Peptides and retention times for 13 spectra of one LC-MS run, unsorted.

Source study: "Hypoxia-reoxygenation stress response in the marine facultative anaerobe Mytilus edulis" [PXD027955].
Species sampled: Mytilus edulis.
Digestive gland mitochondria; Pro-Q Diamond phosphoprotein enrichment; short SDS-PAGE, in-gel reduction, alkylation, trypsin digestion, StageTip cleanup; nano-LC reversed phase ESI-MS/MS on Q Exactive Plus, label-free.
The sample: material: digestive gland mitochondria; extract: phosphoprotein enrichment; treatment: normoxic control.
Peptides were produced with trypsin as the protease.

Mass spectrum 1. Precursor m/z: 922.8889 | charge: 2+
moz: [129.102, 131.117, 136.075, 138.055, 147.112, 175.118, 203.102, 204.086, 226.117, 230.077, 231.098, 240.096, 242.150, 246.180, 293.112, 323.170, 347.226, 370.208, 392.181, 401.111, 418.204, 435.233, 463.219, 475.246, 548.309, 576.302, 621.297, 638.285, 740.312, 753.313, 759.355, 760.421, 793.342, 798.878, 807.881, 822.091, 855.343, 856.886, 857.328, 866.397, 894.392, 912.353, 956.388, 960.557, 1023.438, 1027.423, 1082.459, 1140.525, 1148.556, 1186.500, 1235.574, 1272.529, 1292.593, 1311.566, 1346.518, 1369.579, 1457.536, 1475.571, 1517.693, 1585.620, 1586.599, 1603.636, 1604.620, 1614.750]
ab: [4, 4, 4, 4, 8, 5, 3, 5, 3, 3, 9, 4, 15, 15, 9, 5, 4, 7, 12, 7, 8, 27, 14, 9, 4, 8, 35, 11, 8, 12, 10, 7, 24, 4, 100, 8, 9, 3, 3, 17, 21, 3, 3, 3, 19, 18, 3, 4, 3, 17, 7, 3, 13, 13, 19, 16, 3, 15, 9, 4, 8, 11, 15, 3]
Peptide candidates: {"LQQEC(cam)YETGDGEPYR": 0.99}
Explained peaks:
175.118,y1
435.233,y3
621.297,y5
793.342,y7
894.392,y8
1023.438,y9
1186.500,y10
1346.518,y11
1475.571,y12
1603.636,y13
242.150,b2
370.208,b3
418.204,y3-NH3
1585.620,y13-H2O
1586.599,y13-NH3
230.077,internal GDG
136.075,immonium Y
Retention time: 55.4 min

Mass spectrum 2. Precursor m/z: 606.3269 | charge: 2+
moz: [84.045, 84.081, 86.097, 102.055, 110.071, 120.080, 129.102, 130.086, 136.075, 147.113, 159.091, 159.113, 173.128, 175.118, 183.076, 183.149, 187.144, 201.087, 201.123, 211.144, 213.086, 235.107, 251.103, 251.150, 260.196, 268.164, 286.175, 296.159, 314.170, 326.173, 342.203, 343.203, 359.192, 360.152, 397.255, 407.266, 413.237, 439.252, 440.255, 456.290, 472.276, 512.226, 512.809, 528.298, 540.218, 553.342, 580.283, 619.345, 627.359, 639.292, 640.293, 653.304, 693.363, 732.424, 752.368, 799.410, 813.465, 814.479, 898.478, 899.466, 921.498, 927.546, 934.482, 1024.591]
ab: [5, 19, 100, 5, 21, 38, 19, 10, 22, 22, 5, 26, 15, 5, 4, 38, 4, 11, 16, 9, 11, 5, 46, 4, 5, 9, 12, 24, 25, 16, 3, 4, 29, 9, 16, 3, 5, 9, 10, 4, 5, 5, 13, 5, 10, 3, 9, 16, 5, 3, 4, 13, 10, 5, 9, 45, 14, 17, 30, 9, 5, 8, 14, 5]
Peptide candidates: {"(ac)-ASLVGDVMHLK": 0.99}
Explained peaks:
147.113,y1
260.196,y2
397.255,y3
528.298,y4
627.359,y5
799.410,y7
898.478,y8
201.087,b2
314.170,b3
413.237,b4
129.102,y1-H2O
130.086,y1-NH3
183.076,b2-H2O
296.159,b3-H2O
286.175,a3
84.081,immonium K-NH3
86.097,immonium L/I
110.071,immonium H
Retention time: 116.5 min

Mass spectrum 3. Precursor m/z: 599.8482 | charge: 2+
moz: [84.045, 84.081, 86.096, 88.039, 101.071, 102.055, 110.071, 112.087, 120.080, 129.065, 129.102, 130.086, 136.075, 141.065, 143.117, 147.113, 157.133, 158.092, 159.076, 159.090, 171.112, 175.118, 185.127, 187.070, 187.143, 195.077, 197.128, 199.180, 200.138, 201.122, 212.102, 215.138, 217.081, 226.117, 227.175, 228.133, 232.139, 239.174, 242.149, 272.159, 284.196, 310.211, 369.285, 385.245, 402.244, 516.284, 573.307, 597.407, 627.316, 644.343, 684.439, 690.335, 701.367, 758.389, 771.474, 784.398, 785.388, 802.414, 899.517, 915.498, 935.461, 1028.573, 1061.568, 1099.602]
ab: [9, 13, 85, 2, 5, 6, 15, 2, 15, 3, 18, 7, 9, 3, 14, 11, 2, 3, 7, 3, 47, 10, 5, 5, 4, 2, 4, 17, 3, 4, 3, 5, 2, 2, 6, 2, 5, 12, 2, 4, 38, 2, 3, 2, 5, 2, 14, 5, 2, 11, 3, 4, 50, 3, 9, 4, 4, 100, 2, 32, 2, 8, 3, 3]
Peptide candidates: {"VALITGAGNGIGR": 0.99}
Explained peaks:
175.118,y1
232.139,y2
402.244,y4
516.284,y5
573.307,y6
644.343,y7
701.367,y8
802.414,y9
915.498,y10
1028.573,y11
1099.602,y12
171.112,b2
284.196,b3
158.092,y1-NH3
627.316,y7-NH3
784.398,y9-H2O
785.388,y9-NH3
143.117,a2
101.071,internal GA-CO
129.065,internal GA
141.065,internal TG-H2O
157.133,internal AL-CO
159.076,internal TG
185.127,internal AL
187.143,internal IT-CO
197.128,internal IT-H2O
199.180,internal LI-CO
215.138,internal IT
227.175,internal LI
228.133,internal GIG
272.159,internal ITG
385.245,internal LITG
86.096,immonium L/I
112.087,immonium R-NH3
Retention time: 65.5 min

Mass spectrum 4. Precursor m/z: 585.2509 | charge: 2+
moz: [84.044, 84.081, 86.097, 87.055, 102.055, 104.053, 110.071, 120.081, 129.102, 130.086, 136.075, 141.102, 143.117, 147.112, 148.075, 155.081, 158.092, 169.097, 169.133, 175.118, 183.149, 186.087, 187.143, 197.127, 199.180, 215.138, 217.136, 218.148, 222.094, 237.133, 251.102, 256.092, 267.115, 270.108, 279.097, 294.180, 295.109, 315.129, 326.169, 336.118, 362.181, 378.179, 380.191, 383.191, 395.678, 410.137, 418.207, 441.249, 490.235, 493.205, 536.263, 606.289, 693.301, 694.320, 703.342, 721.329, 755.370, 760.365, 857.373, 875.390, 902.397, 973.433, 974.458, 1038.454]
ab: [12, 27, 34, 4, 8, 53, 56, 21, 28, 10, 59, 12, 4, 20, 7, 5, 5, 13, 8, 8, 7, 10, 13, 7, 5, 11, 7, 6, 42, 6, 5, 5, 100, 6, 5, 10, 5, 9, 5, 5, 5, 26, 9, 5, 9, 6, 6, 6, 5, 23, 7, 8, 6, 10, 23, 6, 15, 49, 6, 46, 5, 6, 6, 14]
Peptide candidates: {"MYDGPLDC(cam)AK": 0.99}
Explained peaks:
147.112,y1
218.148,y2
378.179,y3
493.205,y4
606.289,y5
703.342,y6
760.365,y7
875.390,y8
1038.454,y9
295.109,b2
410.137,b3
129.102,y1-H2O
130.086,y1-NH3
857.373,y8-H2O
267.115,a2
155.081,internal GP
251.102,internal YD-CO
270.108,internal DGP
279.097,internal YD
326.169,internal PLD
336.118,internal YDG
383.191,internal DGPL
84.081,immonium K-NH3
86.097,immonium L/I
104.053,immonium M
136.075,immonium Y
Retention time: 62.8 min

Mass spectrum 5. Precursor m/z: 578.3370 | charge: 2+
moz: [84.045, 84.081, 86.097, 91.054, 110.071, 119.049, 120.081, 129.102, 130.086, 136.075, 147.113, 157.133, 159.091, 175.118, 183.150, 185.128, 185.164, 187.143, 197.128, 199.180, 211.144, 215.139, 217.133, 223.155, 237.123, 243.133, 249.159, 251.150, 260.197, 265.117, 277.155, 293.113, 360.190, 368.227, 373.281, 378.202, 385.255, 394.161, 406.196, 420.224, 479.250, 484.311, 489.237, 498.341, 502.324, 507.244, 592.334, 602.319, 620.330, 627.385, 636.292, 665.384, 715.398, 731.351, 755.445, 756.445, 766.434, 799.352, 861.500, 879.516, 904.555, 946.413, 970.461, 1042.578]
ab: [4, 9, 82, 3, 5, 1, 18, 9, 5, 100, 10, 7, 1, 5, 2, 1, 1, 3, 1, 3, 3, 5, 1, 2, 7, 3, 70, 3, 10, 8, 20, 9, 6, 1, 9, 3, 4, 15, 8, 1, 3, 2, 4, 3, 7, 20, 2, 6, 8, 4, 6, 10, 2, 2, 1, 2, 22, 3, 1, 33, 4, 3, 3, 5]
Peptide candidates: {"LYLTYELLK": 0.99}
Explained peaks:
147.113,y1
260.197,y2
373.281,y3
502.324,y4
665.384,y5
766.434,y6
879.516,y7
1042.578,y8
277.155,b2
129.102,y1-H2O
130.086,y1-NH3
484.311,y4-H2O
861.500,y7-H2O
249.159,a2
187.143,internal LT-CO
197.128,internal LT-H2O
215.139,internal LT
237.123,internal TY-CO
243.133,internal EL
265.117,internal TY
293.113,internal YE
360.190,internal YLT-H2O
378.202,internal YLT
394.161,internal TYE
406.196,internal YEL
507.244,internal LTYE
84.045,immonium E-H2O
84.081,immonium K-NH3
86.097,immonium L/I
136.075,immonium Y
Retention time: 103.0 min

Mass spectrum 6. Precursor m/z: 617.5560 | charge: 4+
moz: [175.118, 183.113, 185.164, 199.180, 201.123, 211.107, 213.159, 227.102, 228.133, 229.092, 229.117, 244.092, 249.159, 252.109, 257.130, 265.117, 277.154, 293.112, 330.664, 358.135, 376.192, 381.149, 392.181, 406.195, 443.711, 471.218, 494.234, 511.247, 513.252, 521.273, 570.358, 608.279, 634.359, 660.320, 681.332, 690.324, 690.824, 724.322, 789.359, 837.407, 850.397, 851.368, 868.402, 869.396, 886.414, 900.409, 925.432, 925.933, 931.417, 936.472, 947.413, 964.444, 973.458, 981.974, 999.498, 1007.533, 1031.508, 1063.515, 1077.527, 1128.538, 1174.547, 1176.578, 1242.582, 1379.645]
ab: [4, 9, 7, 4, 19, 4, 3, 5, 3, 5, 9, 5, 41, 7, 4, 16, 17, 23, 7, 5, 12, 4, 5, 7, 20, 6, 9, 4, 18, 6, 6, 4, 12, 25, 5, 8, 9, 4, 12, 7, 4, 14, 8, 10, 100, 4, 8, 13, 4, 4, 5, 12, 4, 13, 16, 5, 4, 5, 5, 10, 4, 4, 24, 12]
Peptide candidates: {"IYEVLNNELHNELPEFHNSR": 0.99}
Explained peaks:
175.118,y1
376.192,y3
513.252,y4
257.130,y4^2
660.320,y5
330.664,y5^2
789.359,y6
886.414,y7
443.711,y7^2
999.498,y8
1128.538,y9
1242.582,y10
1379.645,y11
690.324,y11^2
868.402,y14^2
925.432,y15^2
981.974,y16^2
1031.508,y17^2
277.154,b2
406.195,b3
869.396,y7-NH3
973.458,y16-NH3^2
249.159,a2
185.164,internal VL-CO
201.123,internal EV-CO
211.107,internal EV-H2O
213.159,internal VL
227.102,internal PE
228.133,internal LN
229.092,internal NN
229.117,internal EV
244.092,internal NE
252.109,internal HN
265.117,internal YE-CO
293.112,internal YE
358.135,internal NNE
381.149,internal HNE
392.181,internal YEV
471.218,internal LNNE
494.234,internal NELH
690.824,y11^2+i
925.933,y15^2+i
Retention time: 97.1 min

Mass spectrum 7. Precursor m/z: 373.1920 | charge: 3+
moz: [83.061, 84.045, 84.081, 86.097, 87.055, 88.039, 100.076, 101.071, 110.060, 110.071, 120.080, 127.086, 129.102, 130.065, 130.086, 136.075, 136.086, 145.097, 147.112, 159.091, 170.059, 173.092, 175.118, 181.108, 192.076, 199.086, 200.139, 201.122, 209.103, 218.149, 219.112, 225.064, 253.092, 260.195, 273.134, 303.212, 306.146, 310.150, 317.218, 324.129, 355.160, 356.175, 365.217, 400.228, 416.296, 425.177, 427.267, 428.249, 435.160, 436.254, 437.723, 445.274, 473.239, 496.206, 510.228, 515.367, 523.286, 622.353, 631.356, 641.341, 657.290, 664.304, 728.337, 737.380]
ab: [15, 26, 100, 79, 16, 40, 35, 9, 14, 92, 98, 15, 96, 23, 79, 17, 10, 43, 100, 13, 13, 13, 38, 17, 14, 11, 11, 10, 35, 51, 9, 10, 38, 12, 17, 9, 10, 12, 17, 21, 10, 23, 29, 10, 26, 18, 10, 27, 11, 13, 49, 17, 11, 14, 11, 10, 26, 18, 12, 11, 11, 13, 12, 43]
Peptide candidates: {"ATAHDVSAFAK": 0.99}
Explained peaks:
147.112,y1
218.149,y2
365.217,y3
436.254,y4
523.286,y5
622.353,y6
737.380,y7
437.723,y8^2
473.239,y9^2
173.092,b2
129.102,y1-H2O
130.086,y1-NH3
200.139,y2-H2O
201.122,y2-NH3
664.304,b7-H2O
145.097,a2
181.108,internal AH-CO
209.103,internal AH
219.112,internal AF
253.092,internal HD
306.146,internal SAF
310.150,internal TAH
324.129,internal AHD
425.177,internal TAHD
84.081,immonium K-NH3
88.039,immonium D
110.071,immonium H
120.080,immonium F
Retention time: 33.0 min

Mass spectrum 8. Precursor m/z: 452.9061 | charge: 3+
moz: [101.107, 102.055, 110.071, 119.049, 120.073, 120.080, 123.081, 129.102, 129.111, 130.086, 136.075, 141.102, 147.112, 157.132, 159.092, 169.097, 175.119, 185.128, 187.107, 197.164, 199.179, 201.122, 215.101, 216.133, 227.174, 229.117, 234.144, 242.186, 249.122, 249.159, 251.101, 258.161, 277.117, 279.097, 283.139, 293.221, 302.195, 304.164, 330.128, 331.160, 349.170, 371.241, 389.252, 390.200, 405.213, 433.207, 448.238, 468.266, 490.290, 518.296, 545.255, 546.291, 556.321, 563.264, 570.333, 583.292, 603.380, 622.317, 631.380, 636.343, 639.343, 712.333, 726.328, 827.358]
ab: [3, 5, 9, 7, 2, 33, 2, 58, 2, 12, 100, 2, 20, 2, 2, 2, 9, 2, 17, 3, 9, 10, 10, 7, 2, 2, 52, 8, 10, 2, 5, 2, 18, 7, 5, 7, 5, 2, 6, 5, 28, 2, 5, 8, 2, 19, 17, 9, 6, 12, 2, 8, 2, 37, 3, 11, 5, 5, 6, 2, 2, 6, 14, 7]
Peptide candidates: {"LKFEIYDVDSK": 0.99}
Explained peaks:
147.112,y1
234.144,y2
349.170,y3
448.238,y4
563.264,y5
726.328,y6
622.317,y10^2
242.186,b2
389.252,b3
518.296,b4
631.380,b5
129.102,y1-H2O
130.086,y1-NH3
216.133,y2-H2O
331.160,y3-H2O
545.255,y5-H2O
371.241,b3-H2O
603.380,a5
187.107,internal DV-CO
215.101,internal DV
249.122,internal FE-CO
251.101,internal YD-CO
277.117,internal FE
279.097,internal YD
330.128,internal DVD
390.200,internal FEI
405.213,internal KFE
101.107,immonium K
102.055,immonium E
120.080,immonium F
136.075,immonium Y
Retention time: 84.1 min

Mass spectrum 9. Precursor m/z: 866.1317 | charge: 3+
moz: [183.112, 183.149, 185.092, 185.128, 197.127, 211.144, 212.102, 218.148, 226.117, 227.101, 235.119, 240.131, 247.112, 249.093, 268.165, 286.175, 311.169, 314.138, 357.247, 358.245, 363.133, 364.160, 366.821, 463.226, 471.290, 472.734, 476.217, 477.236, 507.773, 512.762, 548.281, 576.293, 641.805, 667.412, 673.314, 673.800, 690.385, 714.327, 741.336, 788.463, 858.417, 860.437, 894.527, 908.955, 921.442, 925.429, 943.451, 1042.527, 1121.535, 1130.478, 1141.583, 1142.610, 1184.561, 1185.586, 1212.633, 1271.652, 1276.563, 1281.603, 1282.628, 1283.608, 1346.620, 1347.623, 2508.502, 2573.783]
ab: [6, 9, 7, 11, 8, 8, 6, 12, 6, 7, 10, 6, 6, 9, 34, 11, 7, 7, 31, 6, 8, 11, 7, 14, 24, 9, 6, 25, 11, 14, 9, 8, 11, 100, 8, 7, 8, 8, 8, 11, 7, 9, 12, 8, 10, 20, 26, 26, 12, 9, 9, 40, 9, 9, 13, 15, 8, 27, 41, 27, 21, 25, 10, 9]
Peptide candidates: {"LAPHEPPNSVVALETM(ox)NLPVNPIK": 0.99}
Explained peaks:
357.247,y3
471.290,y4
667.412,y6
894.527,y8
1142.610,y10
1271.652,y11
185.128,b2
548.281,b5
943.451,b9
1042.527,b10
1141.583,b11
1212.633,b12
908.955,b17^2
463.226,b9-H2O^2
512.762,b10-H2O^2
860.437,precursor-NH3^3
268.165,internal SVV-H2O
286.175,internal SVV
311.169,internal PVN
363.133,internal TM(ox)N
364.160,internal PHE
476.217,internal TM(ox)NL
Retention time: 93.9 min

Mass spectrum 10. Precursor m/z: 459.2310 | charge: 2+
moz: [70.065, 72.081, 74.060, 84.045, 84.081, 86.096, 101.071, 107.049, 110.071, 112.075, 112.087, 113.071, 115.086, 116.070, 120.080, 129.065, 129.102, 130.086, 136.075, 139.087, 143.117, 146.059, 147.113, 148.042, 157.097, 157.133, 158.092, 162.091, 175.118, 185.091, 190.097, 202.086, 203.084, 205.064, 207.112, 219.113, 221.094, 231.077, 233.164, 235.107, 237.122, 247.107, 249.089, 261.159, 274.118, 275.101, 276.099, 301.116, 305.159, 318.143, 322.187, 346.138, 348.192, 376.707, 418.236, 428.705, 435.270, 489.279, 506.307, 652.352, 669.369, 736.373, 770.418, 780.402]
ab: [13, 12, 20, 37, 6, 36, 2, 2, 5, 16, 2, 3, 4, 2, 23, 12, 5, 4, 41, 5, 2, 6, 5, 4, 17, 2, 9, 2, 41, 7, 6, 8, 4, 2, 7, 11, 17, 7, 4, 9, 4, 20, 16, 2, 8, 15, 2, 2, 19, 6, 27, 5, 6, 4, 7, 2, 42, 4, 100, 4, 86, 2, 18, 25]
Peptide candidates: {"M(ox)TTVFFR": 0.95}
Explained peaks:
175.118,y1
322.187,y2
669.369,y5
770.418,y6
249.089,b2
158.092,y1-NH3
305.159,y2-NH3
376.707,y6-H2O^2
185.091,b2-CH4SO
231.077,b2-H2O
221.094,a2
348.192,internal TVF
72.081,immonium V
74.060,immonium T
112.087,immonium R-NH3
120.080,immonium F
Retention time: 67.3 min

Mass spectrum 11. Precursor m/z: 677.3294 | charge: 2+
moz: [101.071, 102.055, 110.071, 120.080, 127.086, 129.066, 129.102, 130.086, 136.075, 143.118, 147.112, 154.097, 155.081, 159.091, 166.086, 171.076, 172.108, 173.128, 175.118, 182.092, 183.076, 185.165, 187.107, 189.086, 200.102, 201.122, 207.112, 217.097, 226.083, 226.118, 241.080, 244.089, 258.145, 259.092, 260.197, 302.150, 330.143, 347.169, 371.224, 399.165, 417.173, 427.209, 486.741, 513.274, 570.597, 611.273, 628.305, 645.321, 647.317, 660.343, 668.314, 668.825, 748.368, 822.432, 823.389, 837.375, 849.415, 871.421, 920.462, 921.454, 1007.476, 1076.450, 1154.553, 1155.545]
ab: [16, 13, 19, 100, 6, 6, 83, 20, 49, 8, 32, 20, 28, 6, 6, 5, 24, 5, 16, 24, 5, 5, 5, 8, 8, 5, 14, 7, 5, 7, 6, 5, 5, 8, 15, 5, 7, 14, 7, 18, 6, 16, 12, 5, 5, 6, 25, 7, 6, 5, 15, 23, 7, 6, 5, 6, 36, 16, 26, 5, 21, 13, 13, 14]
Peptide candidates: {"QAFSATTEEEIK": 0.99}
Explained peaks:
147.112,y1
260.197,y2
647.317,y5
748.368,y6
849.415,y7
920.462,y8
1007.476,y9
1154.553,y10
200.102,b2
347.169,b3
129.102,y1-H2O
130.086,y1-NH3
371.224,y3-H2O
182.092,b2-H2O
183.076,b2-NH3
330.143,b3-NH3
417.173,b4-NH3
1076.450,b10-H2O
101.071,a1
172.108,a2
668.314,precursor-H2O^2
241.080,internal EE-H2O
259.092,internal EE
102.055,immonium E
120.080,immonium F
Retention time: 54.5 min

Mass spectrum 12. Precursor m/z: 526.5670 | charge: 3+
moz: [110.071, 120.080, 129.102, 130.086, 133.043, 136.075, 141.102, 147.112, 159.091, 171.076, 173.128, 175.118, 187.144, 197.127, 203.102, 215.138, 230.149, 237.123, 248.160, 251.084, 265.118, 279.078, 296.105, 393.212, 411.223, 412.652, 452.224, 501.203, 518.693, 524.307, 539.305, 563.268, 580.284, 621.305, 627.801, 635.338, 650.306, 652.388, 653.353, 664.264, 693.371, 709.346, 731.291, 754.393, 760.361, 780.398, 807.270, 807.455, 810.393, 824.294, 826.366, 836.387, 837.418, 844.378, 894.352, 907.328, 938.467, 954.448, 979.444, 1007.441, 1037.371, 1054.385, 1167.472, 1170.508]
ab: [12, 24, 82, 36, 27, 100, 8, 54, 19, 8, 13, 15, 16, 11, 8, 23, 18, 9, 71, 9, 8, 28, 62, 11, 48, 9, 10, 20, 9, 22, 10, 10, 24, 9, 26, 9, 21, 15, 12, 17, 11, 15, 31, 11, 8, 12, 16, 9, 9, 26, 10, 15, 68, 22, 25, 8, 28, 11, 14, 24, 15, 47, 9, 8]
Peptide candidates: {"C(cam)YNRDDTEIYTK": 0.99}
Explained peaks:
147.112,y1
248.160,y2
411.223,y3
524.307,y4
653.353,y5
754.393,y6
627.801,y10^2
824.294,b6
412.652,b6^2
1054.385,b8
1167.472,b9
129.102,y1-H2O
130.086,y1-NH3
230.149,y2-H2O
393.212,y3-H2O
635.338,y5-H2O
807.270,b6-NH3
907.328,b7-H2O
518.693,b8-H2O^2
133.043,a1
296.105,a2
237.123,internal YT-CO
265.118,internal YT
501.203,internal NRDD
136.075,immonium Y
Retention time: 39.2 min

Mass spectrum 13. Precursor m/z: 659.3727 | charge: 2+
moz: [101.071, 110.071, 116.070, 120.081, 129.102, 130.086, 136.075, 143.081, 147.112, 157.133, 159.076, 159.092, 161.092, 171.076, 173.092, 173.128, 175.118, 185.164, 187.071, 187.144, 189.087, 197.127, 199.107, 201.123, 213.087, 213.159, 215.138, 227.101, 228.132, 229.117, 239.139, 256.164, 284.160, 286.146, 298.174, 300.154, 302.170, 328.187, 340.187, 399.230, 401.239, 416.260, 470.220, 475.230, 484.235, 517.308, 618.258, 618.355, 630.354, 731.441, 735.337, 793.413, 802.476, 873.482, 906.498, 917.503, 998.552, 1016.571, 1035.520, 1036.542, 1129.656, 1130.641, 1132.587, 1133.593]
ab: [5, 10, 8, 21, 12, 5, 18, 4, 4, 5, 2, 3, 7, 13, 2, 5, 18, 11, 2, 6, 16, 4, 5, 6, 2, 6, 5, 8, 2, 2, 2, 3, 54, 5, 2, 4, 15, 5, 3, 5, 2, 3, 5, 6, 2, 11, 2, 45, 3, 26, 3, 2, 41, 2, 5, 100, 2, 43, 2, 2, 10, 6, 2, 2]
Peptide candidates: {"STLVDAITTLQR": 0.99}
Explained peaks:
175.118,y1
416.260,y3
517.308,y4
618.355,y5
731.441,y6
802.476,y7
917.503,y8
1016.571,y9
1129.656,y10
189.087,b2
302.170,b3
401.239,b4
399.230,y3-NH3
998.552,y9-H2O
171.076,b2-H2O
284.160,b3-H2O
161.092,a2
159.076,internal DA-CO
185.164,internal LV-CO
187.071,internal DA
187.144,internal TL-CO
197.127,internal TL-H2O
213.159,internal LV
215.138,internal TL
300.154,internal DAI
328.187,internal LVD
101.071,immonium Q
Retention time: 110.0 min